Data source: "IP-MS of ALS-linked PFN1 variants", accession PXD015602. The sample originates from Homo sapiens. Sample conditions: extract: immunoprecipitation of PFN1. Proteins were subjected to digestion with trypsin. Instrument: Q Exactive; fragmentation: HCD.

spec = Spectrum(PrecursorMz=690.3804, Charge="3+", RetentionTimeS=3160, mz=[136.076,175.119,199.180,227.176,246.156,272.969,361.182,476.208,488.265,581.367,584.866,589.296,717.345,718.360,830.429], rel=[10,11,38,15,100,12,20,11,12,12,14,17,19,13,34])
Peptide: ILTATVDNANILLQIDN(+0.98)AR
Estimated confidence: 0.90
Modified residues: deamidation on N17 | Theoretical neutral mass: 2068.1164 Da | Bond coverage: 8 of 18 | Species: Homo sapiens | Measured neutral mass: 2068.119 Da | Residues the ladder does not order: T3-L12
Identified fragments:
- y2, 246.156
- a2, 199.180
- y7, 830.429
- y3, 361.182
- y6, 717.345
- y5, 589.296
- b2, 227.176
- b6-H2O, 581.367
- y4, 476.208
- y1, 175.119